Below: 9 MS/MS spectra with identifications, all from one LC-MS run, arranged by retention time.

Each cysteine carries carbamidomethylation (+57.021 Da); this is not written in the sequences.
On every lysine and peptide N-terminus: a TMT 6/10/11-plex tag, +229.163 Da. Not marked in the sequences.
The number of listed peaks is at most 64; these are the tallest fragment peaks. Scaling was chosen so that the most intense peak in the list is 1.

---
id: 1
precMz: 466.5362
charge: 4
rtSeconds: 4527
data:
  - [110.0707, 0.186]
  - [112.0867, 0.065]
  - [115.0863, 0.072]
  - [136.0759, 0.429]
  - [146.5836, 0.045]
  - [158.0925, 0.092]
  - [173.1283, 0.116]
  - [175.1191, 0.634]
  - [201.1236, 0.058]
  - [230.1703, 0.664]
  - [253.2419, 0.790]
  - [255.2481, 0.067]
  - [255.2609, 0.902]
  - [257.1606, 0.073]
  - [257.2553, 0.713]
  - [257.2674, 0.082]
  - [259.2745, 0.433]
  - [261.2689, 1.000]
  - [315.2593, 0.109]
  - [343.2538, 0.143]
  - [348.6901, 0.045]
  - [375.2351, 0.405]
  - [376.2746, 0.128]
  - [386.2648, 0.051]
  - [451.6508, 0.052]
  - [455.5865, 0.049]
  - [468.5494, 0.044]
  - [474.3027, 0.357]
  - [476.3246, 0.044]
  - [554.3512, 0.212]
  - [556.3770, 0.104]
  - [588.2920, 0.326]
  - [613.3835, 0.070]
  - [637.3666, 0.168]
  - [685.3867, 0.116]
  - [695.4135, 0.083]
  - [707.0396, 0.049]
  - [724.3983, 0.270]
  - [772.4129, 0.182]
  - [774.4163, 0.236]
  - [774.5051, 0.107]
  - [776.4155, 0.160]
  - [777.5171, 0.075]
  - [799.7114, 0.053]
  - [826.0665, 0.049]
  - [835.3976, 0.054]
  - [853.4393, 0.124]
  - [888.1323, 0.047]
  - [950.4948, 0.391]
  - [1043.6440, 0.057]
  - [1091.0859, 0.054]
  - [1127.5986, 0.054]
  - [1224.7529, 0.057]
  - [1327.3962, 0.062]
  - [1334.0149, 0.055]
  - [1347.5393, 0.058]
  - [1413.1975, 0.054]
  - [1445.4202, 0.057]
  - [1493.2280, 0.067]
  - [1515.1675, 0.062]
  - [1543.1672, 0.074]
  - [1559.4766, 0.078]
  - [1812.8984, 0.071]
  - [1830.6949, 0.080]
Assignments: [(175.1191, "y(1) +R"), (375.2351, "y(3) +TV"), (474.3027, "y(4) +V"), (637.3666, "y(5) +Y"), (724.3983, "y(6) +S"), (853.4393, "y(7) +E"), (950.4948, "y(8) +P"), (556.3770, "b(3) +RLG"), (695.4135, "b(8) 2+"), (158.0925, "y(1)-NH3"), (257.1606, "y(2)-NH3"), (112.0867, "imm(R-NH3)"), (136.0759, "imm(Y)"), (230.1703, "cleaved tag")]
Likeliest peptide: RLGKPESYVTVR
Probability: 99%
Could also be: n/a
Calculated mass: 1862.1144 Da | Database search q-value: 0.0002 | Observed mass: 1862.116 Da

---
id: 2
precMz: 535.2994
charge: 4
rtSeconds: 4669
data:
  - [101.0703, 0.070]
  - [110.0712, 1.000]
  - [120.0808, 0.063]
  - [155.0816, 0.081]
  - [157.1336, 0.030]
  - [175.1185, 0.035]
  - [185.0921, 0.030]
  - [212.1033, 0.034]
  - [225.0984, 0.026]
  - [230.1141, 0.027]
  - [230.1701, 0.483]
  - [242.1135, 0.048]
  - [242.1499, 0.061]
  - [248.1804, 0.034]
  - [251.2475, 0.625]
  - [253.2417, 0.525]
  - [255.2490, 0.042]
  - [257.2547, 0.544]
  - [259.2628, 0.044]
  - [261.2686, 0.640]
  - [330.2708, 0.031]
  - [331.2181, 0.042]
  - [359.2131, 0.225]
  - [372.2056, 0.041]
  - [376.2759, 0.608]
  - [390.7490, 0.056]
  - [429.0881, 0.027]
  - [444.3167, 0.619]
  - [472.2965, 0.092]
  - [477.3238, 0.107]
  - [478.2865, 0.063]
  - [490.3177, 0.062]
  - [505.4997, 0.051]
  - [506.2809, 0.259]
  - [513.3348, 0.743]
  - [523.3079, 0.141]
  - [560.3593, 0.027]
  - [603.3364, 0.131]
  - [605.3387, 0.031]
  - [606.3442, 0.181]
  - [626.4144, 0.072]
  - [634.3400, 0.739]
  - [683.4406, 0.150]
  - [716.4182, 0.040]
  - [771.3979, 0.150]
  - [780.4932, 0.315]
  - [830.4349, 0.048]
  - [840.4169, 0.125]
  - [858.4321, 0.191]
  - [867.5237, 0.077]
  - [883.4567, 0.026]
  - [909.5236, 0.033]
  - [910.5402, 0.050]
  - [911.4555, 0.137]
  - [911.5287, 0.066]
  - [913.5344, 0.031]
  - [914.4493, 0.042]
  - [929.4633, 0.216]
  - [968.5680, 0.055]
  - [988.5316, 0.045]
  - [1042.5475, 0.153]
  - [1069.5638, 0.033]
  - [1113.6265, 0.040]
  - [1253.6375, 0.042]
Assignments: [(376.2759, "y(1) +K"), (513.3348, "y(2) +H"), (626.4144, "y(3) +I"), (683.4406, "y(4) +G"), (780.4932, "y(5) +P"), (390.7490, "y(5) 2+"), (867.5237, "y(6) +S"), (968.5680, "y(7) +T"), (359.2131, "b(1) +E"), (506.2809, "b(2) +F"), (634.3400, "b(3) +Q"), (771.3979, "b(4) +H"), (858.4321, "b(5) +S"), (929.4633, "b(6) +A"), (1042.5475, "b(7) +L"), (840.4169, "b(5)-H2O"), (911.4555, "b(6)-H2O"), (1253.6375, "b(9)-H2O"), (331.2181, "a(1)"), (478.2865, "a(2)"), (606.3442, "a(3)"), (830.4349, "a(5)"), (155.0816, "int. PG"), (185.0921, "int. SP"), (212.1033, "int. QT-H2O"), (225.0984, "int. HS"), (230.1141, "int. QT"), (242.1135, "int. SPG"), (242.1499, "int. LQ"), (101.0703, "imm(Q)"), (110.0712, "imm(H)"), (120.0808, "imm(F)"), (230.1701, "cleaved tag")]
Likeliest peptide: EFQHSALQTSPGIHK
Probability: 99%
Could also be: n/a
Calculated mass: 2137.1686 Da | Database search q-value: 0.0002 | Observed mass: 2137.168 Da

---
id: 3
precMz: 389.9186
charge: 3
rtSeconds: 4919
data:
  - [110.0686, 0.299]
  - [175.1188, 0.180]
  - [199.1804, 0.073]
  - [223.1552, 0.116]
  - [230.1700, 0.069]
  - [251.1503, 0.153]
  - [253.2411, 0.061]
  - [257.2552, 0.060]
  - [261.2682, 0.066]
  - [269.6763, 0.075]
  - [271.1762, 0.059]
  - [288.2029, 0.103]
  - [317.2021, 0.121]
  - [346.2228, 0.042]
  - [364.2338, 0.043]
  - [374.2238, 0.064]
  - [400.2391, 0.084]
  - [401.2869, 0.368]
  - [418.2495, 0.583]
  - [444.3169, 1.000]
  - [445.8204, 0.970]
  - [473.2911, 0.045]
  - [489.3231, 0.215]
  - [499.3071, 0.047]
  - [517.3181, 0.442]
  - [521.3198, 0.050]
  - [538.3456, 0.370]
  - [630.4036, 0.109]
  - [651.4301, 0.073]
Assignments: [(175.1188, "y(1) +R"), (288.2029, "y(2) +I"), (401.2869, "y(3) +L"), (538.3456, "y(4) +H"), (269.6763, "y(4) 2+"), (651.4301, "y(5) +I"), (317.2021, "b(1) +S"), (418.2495, "b(2) +T"), (517.3181, "b(3) +V"), (630.4036, "b(4) +I"), (271.1762, "y(2)-NH3"), (521.3198, "y(4)-NH3"), (400.2391, "b(2)-H2O"), (499.3071, "b(3)-H2O"), (489.3231, "a(3)"), (223.1552, "int. IH-CO"), (251.1503, "int. IH"), (364.2338, "int. IHL"), (230.1700, "cleaved tag")]
Likeliest peptide: STVIHLIR
Probability: 99%
Could also be: n/a
Calculated mass: 1166.7338 Da | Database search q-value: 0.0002 | Observed mass: 1166.734 Da

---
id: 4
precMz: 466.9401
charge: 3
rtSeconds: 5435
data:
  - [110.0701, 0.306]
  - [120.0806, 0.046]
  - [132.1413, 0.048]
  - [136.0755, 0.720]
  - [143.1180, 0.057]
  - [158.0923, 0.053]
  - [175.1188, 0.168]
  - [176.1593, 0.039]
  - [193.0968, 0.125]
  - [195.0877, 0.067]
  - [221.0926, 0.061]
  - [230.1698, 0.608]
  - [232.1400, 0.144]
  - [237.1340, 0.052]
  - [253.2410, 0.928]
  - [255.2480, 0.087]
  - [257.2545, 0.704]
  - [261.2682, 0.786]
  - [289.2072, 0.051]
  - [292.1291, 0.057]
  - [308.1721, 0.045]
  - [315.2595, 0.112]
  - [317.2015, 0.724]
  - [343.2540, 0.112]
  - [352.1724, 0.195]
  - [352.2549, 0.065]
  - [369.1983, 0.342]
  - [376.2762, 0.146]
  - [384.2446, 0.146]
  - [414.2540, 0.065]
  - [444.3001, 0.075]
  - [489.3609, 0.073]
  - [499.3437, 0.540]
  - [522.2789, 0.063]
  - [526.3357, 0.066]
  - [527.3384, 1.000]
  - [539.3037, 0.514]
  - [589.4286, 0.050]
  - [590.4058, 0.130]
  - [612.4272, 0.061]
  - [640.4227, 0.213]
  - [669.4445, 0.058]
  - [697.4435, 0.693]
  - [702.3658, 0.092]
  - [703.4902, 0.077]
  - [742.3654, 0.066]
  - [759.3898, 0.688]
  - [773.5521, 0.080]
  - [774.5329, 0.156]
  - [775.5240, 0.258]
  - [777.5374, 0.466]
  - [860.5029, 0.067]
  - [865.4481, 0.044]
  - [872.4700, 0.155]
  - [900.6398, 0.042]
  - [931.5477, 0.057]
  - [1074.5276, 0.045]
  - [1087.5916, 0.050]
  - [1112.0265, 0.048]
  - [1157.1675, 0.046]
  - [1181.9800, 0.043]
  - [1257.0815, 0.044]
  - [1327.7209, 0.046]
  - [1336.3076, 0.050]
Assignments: [(175.1188, "y(1) +R"), (232.1400, "y(2) +G"), (369.1983, "y(3) +H"), (539.3037, "y(5) +AV"), (702.3658, "y(6) +Y"), (759.3898, "y(7) +G"), (872.4700, "y(8) +L"), (317.2015, "b(1) +S"), (414.2540, "b(2) +P"), (527.3384, "b(3) +L"), (640.4227, "b(4) +L"), (697.4435, "b(5) +G"), (860.5029, "b(6) +Y"), (931.5477, "b(7) +A"), (158.0923, "y(1)-NH3"), (352.1724, "y(3)-NH3"), (522.2789, "y(5)-NH3"), (742.3654, "y(7)-NH3"), (289.2072, "a(1)"), (499.3437, "a(3)"), (612.4272, "a(4)"), (669.4445, "a(5)"), (193.0968, "int. GY-CO"), (195.0877, "int. HG"), (221.0926, "int. GY"), (237.1340, "int. VH"), (292.1291, "int. GYA"), (308.1721, "int. AVH"), (110.0701, "imm(H)"), (136.0755, "imm(Y)"), (230.1698, "cleaved tag")]
Likeliest peptide: SPLLGYAVHGR
Probability: 99%
Could also be: n/a
Calculated mass: 1397.7982 Da | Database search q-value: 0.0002 | Observed mass: 1397.798 Da

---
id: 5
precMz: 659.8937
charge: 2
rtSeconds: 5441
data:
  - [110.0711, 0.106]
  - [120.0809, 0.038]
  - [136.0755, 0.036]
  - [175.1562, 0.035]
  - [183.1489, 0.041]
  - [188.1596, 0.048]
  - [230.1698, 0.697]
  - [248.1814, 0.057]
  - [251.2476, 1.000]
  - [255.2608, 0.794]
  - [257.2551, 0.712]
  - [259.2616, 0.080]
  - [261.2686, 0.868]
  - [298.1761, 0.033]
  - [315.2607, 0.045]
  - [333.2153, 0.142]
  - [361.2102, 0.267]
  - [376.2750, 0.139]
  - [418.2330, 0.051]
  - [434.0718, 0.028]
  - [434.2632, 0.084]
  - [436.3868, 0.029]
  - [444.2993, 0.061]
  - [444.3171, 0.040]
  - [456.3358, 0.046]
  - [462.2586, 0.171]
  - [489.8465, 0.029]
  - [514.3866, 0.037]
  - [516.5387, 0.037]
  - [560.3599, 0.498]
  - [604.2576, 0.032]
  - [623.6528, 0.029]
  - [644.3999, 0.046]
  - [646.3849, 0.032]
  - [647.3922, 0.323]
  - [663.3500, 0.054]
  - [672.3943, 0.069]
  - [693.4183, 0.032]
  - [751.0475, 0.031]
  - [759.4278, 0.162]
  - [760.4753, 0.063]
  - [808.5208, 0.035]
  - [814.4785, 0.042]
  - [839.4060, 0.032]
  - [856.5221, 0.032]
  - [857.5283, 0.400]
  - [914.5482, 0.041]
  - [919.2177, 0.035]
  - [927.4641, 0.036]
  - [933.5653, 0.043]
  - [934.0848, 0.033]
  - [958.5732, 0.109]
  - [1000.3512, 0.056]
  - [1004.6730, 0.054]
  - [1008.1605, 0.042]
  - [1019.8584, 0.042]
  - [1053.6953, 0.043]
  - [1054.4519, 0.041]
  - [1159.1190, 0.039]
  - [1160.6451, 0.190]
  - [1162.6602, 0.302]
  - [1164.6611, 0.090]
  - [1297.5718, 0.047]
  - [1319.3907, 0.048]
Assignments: [(376.2750, "y(1) +K"), (560.3599, "y(3) +PS"), (647.3922, "y(4) +S"), (760.4753, "y(5) +I"), (857.5283, "y(6) +P"), (958.5732, "y(7) +T"), (361.2102, "b(1) +M"), (462.2586, "b(2) +T"), (672.3943, "b(4) +PI"), (759.4278, "b(5) +S"), (333.2153, "a(1)"), (434.2632, "a(2)"), (644.3999, "a(4)"), (298.1761, "int. PIS"), (230.1698, "cleaved tag")]
Likeliest peptide: MTPISPSK
Probability: 99%
Could also be: n/a
Calculated mass: 1317.7732 Da | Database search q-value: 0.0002 | Observed mass: 1317.773 Da

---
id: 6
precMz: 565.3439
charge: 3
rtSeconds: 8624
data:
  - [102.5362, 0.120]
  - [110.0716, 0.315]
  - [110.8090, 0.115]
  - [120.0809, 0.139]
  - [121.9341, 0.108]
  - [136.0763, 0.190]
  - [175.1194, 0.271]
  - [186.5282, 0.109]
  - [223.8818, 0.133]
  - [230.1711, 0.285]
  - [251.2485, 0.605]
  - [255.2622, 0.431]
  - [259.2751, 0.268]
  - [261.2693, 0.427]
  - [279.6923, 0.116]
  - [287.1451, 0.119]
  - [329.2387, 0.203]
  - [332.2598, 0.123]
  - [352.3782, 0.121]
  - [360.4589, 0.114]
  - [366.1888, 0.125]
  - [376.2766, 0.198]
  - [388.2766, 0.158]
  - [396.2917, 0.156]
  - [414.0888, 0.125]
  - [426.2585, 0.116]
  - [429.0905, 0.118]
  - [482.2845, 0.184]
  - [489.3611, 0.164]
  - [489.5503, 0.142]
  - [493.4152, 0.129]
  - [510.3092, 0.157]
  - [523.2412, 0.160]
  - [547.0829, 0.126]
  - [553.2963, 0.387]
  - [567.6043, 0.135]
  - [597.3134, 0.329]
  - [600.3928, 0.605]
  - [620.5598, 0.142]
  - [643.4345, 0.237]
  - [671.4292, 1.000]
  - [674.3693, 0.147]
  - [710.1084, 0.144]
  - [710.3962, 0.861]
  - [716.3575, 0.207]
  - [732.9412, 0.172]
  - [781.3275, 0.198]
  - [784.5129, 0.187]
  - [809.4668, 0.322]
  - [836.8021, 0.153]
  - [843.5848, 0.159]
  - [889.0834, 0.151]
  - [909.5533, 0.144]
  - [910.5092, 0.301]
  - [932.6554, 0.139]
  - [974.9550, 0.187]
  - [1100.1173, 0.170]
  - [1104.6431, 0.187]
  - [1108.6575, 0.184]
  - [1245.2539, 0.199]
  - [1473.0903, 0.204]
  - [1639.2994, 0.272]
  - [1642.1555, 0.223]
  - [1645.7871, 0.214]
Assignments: [(175.1194, "y(1) +R"), (482.2845, "y(4) +VHA"), (597.3134, "y(5) +D"), (710.3962, "y(6) +I"), (809.4668, "y(7) +V"), (910.5092, "y(8) +T"), (329.2387, "b(1) +V"), (600.3928, "b(4) +TLG"), (671.4292, "b(5) +A"), (784.5129, "b(6) +L"), (366.1888, "y(3)-NH3"), (643.4345, "a(5)"), (110.0716, "imm(H)"), (230.1711, "cleaved tag")]
Likeliest peptide: VTLGALTVIDVHAR
Probability: 99%
Could also be: n/a
Calculated mass: 1693.0089 Da | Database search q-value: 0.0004 | Observed mass: 1693.010 Da

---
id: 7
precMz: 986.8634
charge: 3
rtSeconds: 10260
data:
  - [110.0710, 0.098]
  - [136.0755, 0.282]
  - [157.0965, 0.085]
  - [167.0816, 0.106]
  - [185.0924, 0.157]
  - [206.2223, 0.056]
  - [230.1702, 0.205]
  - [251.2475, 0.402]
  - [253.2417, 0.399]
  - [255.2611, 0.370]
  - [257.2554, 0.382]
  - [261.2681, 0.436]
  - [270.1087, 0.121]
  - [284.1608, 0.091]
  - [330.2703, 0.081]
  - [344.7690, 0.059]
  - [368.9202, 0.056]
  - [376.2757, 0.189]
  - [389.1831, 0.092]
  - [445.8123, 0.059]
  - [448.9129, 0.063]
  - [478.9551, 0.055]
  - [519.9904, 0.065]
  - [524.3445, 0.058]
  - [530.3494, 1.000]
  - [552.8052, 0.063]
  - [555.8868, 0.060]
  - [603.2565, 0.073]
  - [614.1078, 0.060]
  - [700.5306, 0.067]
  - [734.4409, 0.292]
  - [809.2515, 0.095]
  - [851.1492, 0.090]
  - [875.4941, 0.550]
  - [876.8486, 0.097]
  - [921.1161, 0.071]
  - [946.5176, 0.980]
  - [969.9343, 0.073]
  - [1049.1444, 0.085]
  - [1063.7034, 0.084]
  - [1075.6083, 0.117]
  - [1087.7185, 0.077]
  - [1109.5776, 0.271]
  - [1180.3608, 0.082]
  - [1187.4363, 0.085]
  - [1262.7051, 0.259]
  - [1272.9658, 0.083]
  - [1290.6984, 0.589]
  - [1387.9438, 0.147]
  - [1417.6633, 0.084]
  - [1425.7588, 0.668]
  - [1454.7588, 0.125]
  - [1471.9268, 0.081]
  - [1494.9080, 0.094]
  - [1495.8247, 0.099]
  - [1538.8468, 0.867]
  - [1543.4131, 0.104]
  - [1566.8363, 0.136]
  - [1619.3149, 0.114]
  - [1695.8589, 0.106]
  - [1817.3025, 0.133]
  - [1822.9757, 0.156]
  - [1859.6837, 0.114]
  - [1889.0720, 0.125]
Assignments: [(376.2757, "y(1) +K"), (530.3494, "y(3) +PG"), (734.4409, "y(5) +GF"), (946.5176, "y(7) +PD"), (1109.5776, "y(8) +Y"), (875.4941, "b(6)"), (1075.6083, "b(8) +IS"), (1290.6984, "b(10) +TN"), (1566.8363, "b(12) +YL"), (1262.7051, "a(10)"), (1538.8468, "a(12)"), (270.1087, "int. PDG"), (284.1608, "int. PSV"), (136.0755, "imm(Y)"), (230.1702, "cleaved tag")]
Likeliest peptide: RFVAGDISTNYLPSVYPDGFPGK
Probability: 90%
Could also be: n/a
Calculated mass: 2957.5693 Da | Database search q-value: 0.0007 | Observed mass: 2957.568 Da

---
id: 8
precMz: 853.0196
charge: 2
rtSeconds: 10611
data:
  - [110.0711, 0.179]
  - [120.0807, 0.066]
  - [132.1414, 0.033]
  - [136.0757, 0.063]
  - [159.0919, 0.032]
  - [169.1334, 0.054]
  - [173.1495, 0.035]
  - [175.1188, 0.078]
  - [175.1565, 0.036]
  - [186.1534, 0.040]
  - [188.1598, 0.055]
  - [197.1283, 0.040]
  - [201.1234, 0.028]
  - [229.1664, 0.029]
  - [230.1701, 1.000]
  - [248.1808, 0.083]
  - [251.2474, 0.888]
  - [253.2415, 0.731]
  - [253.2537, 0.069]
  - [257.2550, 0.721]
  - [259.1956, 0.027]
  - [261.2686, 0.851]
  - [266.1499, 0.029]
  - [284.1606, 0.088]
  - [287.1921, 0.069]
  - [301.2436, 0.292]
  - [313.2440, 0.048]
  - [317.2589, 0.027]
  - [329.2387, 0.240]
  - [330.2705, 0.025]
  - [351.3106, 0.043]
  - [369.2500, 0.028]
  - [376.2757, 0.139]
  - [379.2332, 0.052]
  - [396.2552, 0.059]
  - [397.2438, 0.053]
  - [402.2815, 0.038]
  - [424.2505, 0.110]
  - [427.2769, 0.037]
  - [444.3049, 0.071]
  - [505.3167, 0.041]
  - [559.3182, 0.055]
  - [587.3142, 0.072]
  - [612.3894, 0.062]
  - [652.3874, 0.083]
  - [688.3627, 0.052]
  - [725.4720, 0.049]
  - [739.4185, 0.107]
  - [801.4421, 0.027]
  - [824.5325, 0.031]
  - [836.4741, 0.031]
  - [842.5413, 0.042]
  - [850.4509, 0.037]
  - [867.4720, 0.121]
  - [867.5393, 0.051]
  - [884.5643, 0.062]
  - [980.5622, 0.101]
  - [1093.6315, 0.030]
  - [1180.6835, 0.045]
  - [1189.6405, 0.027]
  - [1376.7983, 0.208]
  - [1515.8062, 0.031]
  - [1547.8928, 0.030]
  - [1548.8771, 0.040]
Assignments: [(376.2757, "y(1) +K"), (505.3167, "y(2) +E"), (652.3874, "y(3) +F"), (739.4185, "y(4) +S"), (867.4720, "y(5) +Q"), (980.5622, "y(6) +I"), (1093.6315, "y(7) +L"), (1180.6835, "y(8) +S"), (1376.7983, "y(10) +PV"), (329.2387, "b(1) +V"), (612.3894, "b(4) +PVS"), (725.4720, "b(5) +L"), (850.4509, "y(5)-NH3"), (301.2436, "a(1)"), (266.1499, "int. PVS-H2O"), (284.1606, "int. PVS"), (397.2438, "int. PVSL"), (120.0807, "imm(F)"), (230.1701, "cleaved tag")]
Likeliest peptide: VPVSLIQSFEK
Probability: 99%
Could also be: n/a
Calculated mass: 1704.0228 Da | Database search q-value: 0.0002 | Observed mass: 1704.025 Da

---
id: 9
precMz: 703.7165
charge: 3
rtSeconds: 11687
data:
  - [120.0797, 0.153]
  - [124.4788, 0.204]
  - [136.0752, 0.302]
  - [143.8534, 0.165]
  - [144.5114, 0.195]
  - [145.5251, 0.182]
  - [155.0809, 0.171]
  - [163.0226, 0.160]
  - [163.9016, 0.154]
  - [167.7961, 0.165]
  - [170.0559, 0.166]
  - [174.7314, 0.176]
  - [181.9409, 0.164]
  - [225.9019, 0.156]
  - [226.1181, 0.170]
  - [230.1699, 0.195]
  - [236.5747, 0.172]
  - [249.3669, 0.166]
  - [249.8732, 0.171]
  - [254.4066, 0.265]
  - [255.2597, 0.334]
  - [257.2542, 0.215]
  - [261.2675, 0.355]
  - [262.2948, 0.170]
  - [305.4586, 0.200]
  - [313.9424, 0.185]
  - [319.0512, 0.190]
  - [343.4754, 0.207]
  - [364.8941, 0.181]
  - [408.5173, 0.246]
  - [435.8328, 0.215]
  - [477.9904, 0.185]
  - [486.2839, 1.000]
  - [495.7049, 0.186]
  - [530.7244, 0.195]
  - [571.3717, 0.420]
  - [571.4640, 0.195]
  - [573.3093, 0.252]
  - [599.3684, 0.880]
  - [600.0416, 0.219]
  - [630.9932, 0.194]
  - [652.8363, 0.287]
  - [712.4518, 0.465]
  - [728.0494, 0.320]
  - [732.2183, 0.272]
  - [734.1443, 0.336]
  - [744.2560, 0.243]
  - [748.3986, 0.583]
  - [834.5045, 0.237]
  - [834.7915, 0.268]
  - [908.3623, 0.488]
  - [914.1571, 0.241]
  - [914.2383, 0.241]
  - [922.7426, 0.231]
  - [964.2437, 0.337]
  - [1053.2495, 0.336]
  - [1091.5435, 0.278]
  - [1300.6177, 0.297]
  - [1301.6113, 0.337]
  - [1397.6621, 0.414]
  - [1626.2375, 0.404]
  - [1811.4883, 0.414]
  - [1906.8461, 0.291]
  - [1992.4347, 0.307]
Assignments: [(748.3986, "y(6)"), (1300.6177, "y(11)"), (1397.6621, "y(12) +P"), (486.2839, "b(3) +GAQ"), (599.3684, "b(4) +L"), (712.4518, "b(5) +L"), (571.3717, "a(4)"), (226.1181, "int. PGA"), (120.0797, "imm(F)"), (136.0752, "imm(Y)"), (230.1699, "cleaved tag"), (1301.6113, "y(11) iso1")]
Likeliest peptide: GAQLLPGAYNFPSFLER
Probability: 90%
Could also be: n/a
Calculated mass: 2108.1258 Da | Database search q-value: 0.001 | Observed mass: 2108.128 Da

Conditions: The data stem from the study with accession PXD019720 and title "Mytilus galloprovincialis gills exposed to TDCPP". Biological source: Mytilus galloprovincialis. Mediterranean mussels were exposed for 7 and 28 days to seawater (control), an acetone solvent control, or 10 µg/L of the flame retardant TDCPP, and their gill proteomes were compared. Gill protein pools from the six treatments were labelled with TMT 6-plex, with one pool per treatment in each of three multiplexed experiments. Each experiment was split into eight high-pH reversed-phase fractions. Experimental condition: run type: fraction series; material: gills; mixed conditions: control, solvent control (acetone) and TDCPP 10 µg/L at 7 and 28 days; extract: high pH reversed-phase peptide fraction; fraction: fraction 7. The sample was digested using trypsin. Tandem mass spectra were obtained on LTQ Orbitrap Elite.